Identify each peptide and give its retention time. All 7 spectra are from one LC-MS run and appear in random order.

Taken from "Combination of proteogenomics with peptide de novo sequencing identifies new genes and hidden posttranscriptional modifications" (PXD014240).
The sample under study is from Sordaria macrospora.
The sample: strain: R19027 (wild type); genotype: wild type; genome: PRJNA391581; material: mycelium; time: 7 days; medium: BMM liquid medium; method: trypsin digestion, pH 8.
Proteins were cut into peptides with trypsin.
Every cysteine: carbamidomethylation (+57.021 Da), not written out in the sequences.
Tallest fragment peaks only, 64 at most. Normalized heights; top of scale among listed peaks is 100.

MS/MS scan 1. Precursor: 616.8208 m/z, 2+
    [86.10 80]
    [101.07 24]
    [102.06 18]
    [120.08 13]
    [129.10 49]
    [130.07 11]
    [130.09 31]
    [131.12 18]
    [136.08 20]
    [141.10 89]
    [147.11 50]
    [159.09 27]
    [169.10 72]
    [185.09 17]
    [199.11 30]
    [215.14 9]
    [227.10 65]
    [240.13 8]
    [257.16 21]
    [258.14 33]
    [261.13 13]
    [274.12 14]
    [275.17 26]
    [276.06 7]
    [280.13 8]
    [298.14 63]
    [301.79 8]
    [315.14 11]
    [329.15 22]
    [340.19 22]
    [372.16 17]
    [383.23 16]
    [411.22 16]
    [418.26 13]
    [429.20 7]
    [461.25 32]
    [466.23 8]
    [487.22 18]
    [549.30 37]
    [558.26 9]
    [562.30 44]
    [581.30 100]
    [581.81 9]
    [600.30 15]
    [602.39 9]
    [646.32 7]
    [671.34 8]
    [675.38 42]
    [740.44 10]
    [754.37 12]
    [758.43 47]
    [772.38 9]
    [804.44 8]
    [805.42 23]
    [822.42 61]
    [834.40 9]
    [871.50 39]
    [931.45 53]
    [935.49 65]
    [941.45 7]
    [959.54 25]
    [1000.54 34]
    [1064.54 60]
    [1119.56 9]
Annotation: 86.10 = imm(L/I) | 101.07 = imm(Q) | 102.06 = imm(E) | 129.10 = y_1-H2O+ | 130.09 = y_1-NH3+ | 141.10 = a_2+ | 147.11 = y_1+ | 159.09 = imm(W) | 169.10 = b_2+ | 199.11 = int(PE-CO) | 215.14 = int(LT) | 227.10 = int(PE) | 257.16 = y_2-H2O+ | 258.14 = y_2-NH3+ | 261.13 = int(IM(+15.99)) | 275.17 = y_2+ | 280.13 = b_3-H2O+ | 298.14 = b_3+ | 315.14 = int(WQ) | 340.19 = int(PEI) | 383.23 = a_4+ | 411.22 = b_4+ | 461.25 = y_3+ | 487.22 = int(PEIM(+15.99)) | 549.30 = y_9-CH4SO++ | 558.26 = b_5+ | 562.30 = y_4+ | 581.30 = y_9++ | 600.30 = int(PEIM(+15.99)L) | 671.34 = b_6+ | 675.38 = y_5+ | 822.42 = y_6+ | 871.50 = y_7-CH4SO+ | 935.49 = y_7+ | 1064.54 = y_8+
Peptide: APEIM(+15.99)LTWQK
Reliability: 99%
Elution time: 52.3 minutes

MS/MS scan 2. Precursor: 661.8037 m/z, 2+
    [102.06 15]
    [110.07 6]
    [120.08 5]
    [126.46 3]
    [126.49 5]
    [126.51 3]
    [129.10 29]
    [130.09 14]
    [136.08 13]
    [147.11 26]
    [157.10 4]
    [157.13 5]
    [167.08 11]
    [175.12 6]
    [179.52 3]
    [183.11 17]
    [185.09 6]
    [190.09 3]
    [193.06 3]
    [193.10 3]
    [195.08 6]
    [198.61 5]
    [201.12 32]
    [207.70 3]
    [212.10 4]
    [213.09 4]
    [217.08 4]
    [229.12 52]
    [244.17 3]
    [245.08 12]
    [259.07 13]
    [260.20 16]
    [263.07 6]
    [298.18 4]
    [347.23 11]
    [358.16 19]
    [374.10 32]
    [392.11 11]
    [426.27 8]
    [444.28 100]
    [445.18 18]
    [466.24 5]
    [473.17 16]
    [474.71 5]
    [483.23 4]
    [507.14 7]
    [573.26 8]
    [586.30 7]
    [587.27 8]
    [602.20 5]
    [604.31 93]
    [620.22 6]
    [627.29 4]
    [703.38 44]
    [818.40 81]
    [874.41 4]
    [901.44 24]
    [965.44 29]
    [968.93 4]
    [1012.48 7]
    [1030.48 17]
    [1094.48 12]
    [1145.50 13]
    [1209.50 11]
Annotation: 102.06 = imm(E) | 129.10 = y_1-H2O+ | 130.09 = y_1-NH3+ | 147.11 = y_1+ | 157.10 = int(PS-CO) | 167.08 = int(PS-H2O) | 185.09 = int(PS) | 201.12 = a_2+ | 217.08 = int(DE-CO) | 229.12 = b_2+ | 245.08 = int(DE) | 260.20 = y_2+ | 263.07 = int(M(+15.99)D) | 298.18 = int(PSL) | 347.23 = y_3+ | 358.16 = b_3+ | 374.10 = int(DEM(+15.99)-H2O) | 392.11 = int(DEM(+15.99)) | 426.27 = y_4-H2O+ | 444.28 = y_4+ | 474.71 = y_8-NH3++ | 483.23 = y_8++ | 507.14 = int(DEM(+15.99)D) | 586.30 = y_5-H2O+ | 604.31 = y_5+ | 620.22 = b_5+ | 703.38 = y_6+ | 818.40 = y_7+ | 901.44 = y_8-CH4SO+ | 965.44 = y_8+ | 1094.48 = y_9+ | 1209.50 = y_10+
Peptide: LDEM(+15.99)DVCPSLK
Reliability: 99%
Elution time: 35.3 minutes

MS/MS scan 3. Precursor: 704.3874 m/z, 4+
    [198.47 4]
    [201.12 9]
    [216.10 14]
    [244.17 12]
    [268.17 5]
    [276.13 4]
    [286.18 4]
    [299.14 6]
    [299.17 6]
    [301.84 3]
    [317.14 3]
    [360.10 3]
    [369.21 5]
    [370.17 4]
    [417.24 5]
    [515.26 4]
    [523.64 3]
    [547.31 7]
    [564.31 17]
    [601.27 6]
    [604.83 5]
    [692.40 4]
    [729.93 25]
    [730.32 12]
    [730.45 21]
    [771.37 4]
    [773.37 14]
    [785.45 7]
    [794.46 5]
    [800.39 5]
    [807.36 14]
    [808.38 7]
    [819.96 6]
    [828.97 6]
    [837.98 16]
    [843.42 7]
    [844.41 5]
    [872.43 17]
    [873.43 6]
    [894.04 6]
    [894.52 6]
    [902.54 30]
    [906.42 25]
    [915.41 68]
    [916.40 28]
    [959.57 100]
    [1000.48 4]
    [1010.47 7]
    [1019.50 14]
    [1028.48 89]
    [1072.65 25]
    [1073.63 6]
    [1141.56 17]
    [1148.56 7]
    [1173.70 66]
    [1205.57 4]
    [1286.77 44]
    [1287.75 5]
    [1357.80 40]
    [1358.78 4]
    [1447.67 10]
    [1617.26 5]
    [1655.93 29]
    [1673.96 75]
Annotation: 201.12 = int(LS) | 216.10 = int(SQ) | 268.17 = int(LGP) | 286.18 = int(TAL) | 299.14 = int(SQT-H2O) | 299.17 = b_3+ | 317.14 = int(SQT) | 360.10 = int(DED) | 369.21 = int(TLGP) | 417.24 = y_3+ | 564.31 = y_4+ | 692.40 = y_5+ | 729.93 = y_13++ | 785.45 = y_14-NH3++ | 800.39 = b_7+ | 828.97 = y_15-NH3++ | 894.04 = y_16++ | 902.54 = y_7+ | 915.41 = b_8+ | 959.57 = y_8+ | 1010.47 = b_9-H2O+ | 1028.48 = b_9+ | 1072.65 = y_9+ | 1141.56 = b_10+ | 1173.70 = y_10+ | 1286.77 = y_11+ | 1357.80 = y_12+ | 1655.93 = y_15-H2O+ | 1673.96 = y_15+
Peptide: GQLEKDEDILSQTALTLGPLKFLER
Reliability: 99%
Elution time: 90.1 minutes

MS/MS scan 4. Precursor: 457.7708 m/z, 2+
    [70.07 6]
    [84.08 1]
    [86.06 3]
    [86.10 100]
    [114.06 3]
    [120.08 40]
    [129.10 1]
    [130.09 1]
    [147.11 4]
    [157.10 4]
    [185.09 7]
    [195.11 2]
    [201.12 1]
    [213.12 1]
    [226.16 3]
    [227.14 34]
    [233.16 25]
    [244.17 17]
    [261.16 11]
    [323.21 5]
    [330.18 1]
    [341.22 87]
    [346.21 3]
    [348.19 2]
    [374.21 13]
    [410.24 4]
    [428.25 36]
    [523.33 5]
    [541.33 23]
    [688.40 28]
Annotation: 70.07 = imm(P) | 84.08 = imm(K-NH3) | 86.06 = a_1+ | 86.10 = imm(L/I) | 114.06 = b_1+ | 120.08 = imm(F) | 129.10 = y_1-H2O+ | 130.09 = y_1-NH3+ | 147.11 = y_1+ | 157.10 = int(SP-CO) | 185.09 = int(SP) | 195.11 = int(PP) | 201.12 = int(LS) | 226.16 = y_2-H2O+ | 227.14 = b_2+ | 233.16 = int(LF-CO) | 244.17 = y_2+ | 261.16 = int(LF) | 323.21 = y_3-H2O+ | 330.18 = int(FLS-H2O) | 341.22 = y_3+ | 346.21 = a_3+ | 348.19 = int(FLS) | 374.21 = b_3+ | 410.24 = y_4-H2O+ | 428.25 = y_4+ | 523.33 = y_5-H2O+ | 541.33 = y_5+ | 688.40 = y_6+
Peptide: (+42.01)-ALFLSPPK
Reliability: 99%
Elution time: 83.1 minutes

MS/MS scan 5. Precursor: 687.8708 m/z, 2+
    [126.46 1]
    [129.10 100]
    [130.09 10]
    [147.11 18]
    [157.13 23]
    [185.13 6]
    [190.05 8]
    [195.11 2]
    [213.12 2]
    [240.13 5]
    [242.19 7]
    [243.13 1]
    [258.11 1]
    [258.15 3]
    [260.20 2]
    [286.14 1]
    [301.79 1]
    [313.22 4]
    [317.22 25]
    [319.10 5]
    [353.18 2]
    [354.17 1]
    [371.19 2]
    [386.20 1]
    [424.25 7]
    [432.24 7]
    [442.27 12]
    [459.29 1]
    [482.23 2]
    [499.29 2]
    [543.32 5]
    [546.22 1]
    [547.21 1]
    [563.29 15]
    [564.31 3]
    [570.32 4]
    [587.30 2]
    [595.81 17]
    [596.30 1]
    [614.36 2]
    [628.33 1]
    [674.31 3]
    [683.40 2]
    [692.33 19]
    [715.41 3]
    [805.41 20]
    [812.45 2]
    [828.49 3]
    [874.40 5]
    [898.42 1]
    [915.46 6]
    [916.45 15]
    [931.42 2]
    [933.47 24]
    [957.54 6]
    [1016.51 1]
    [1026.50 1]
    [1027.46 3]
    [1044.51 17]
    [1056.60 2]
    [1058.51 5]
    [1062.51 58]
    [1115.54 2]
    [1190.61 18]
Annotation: 129.10 = y_1-H2O+ | 130.09 = y_1-NH3+ | 147.11 = y_1+ | 157.13 = a_2+ | 185.13 = b_2+ | 240.13 = int(KE-H2O) | 242.19 = y_2-H2O+ | 243.13 = int(LE) | 258.11 = int(EQ) | 258.15 = int(KE) | 260.20 = y_2+ | 286.14 = int(DGL) | 313.22 = b_3+ | 317.22 = y_3+ | 386.20 = int(KEQ) | 424.25 = b_4-H2O+ | 432.24 = y_4+ | 442.27 = b_4+ | 499.29 = int(LKEQ) | 563.29 = y_5+ | 570.32 = b_5+ | 587.30 = y_10-NH3++ | 595.81 = y_10++ | 674.31 = y_6-H2O+ | 683.40 = b_6+ | 692.33 = y_6+ | 805.41 = y_7+ | 812.45 = b_7+ | 915.46 = y_8-H2O+ | 916.45 = y_8-NH3+ | 933.47 = y_8+ | 1044.51 = y_9-H2O+ | 1058.51 = b_9+ | 1062.51 = y_9+ | 1115.54 = b_10+ | 1190.61 = y_10+
Peptide: ALKEQLEMDGLK
Reliability: 99%
Elution time: 34.3 minutes

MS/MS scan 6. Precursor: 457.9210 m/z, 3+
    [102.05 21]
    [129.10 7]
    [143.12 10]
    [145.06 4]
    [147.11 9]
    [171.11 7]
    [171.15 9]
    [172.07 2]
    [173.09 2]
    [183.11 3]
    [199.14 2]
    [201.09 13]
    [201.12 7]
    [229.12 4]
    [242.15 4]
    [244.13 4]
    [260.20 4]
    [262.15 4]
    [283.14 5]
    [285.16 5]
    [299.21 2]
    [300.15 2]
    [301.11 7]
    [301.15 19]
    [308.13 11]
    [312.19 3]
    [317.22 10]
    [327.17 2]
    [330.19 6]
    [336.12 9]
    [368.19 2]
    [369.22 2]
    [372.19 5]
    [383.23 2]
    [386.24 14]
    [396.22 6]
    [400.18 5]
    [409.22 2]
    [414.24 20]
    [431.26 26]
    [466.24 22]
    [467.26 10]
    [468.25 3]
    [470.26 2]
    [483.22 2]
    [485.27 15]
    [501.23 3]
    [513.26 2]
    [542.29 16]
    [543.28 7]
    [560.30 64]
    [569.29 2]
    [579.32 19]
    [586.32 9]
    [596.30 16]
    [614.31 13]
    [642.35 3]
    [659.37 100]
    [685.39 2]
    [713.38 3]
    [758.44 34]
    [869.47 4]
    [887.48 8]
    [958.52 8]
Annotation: 102.05 = imm(E) | 129.10 = y_1-H2O+ | 143.12 = int(GI-CO) | 145.06 = b_2+ | 147.11 = y_1+ | 171.11 = int(GI) | 171.15 = int(VV-CO) | 172.07 = int(NG) | 173.09 = int(AE-CO) | 199.14 = int(VV) | 201.09 = int(AE) | 201.12 = int(EV-CO) | 229.12 = int(EV) | 242.15 = int(GIA) | 244.13 = b_3+ | 260.20 = y_2+ | 283.14 = b_4-H2O+ | 285.16 = int(NGL) | 299.21 = y_3-H2O+ | 300.15 = int(AEV) | 301.11 = int(ENG) | 301.15 = b_4+ | 317.22 = y_3+ | 330.19 = y_6++ | 396.22 = b_5-H2O+ | 400.18 = int(VENG) | 414.24 = b_5+ | 431.26 = y_4+ | 467.26 = b_6-H2O+ | 485.27 = b_6+ | 542.29 = y_5-H2O+ | 543.28 = y_5-NH3+ | 560.30 = y_5+ | 586.32 = a_7+ | 596.30 = b_7-H2O+ | 614.31 = b_7+ | 642.35 = y_6-NH3+ | 659.37 = y_6+ | 685.39 = a_8+ | 713.38 = b_8+ | 758.44 = y_7+ | 869.47 = y_8-H2O+ | 887.48 = y_8+ | 958.52 = y_9+
Peptide: SGVGIAEVVENGLK
Reliability: 99%
Elution time: 61.6 minutes

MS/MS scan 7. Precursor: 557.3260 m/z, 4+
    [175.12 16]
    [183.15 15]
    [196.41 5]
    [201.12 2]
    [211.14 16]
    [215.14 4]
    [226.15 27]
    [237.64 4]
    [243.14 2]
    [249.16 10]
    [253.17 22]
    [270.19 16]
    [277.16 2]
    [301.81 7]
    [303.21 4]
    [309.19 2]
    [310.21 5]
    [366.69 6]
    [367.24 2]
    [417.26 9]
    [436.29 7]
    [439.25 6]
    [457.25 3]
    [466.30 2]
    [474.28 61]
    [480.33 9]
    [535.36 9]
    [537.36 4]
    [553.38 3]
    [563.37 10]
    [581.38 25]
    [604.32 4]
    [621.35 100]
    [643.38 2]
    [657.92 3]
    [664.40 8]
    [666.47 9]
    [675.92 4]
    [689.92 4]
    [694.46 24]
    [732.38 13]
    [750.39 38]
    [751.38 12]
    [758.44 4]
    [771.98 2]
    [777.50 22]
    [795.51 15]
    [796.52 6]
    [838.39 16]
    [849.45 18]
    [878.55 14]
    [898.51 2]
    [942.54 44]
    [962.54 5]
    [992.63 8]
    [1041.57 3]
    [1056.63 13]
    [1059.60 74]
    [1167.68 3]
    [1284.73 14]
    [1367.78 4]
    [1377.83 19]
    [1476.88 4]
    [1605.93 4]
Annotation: 175.12 = y_1+ | 183.15 = int(PL-CO) | 211.14 = int(PL) | 215.14 = int(LT) | 226.15 = int(PK) | 237.64 = y_4++ | 253.17 = b_2-NH3+ | 270.19 = b_2+ | 303.21 = y_2+ | 310.21 = int(PLV) | 366.69 = y_6-H2O++ | 417.26 = y_3+ | 436.29 = int(PKPL) | 439.25 = int(PLVE) | 457.25 = y_4-NH3+ | 474.28 = y_4+ | 480.33 = b_4+ | 535.36 = int(PKPLV) | 553.38 = a_5+ | 563.37 = b_5-H2O+ | 581.38 = b_5+ | 604.32 = y_5-NH3+ | 621.35 = y_5+ | 664.40 = int(PKPLVE) | 666.47 = a_6+ | 694.46 = b_6+ | 732.38 = y_6-H2O+ | 750.39 = y_6+ | 777.50 = b_7-H2O+ | 795.51 = b_7+ | 849.45 = y_7+ | 878.55 = b_8-CH4SO+ | 942.54 = b_8+ | 962.54 = y_8+ | 1059.60 = y_9+ | 1167.68 = b_10+ | 1367.78 = y_12-CH4SO+ | 1377.83 = b_12+ | 1605.93 = b_14+
Peptide: LRPLTLTM(+15.99)PKPLVEFGNKR
Reliability: 99%
Elution time: 45.3 minutes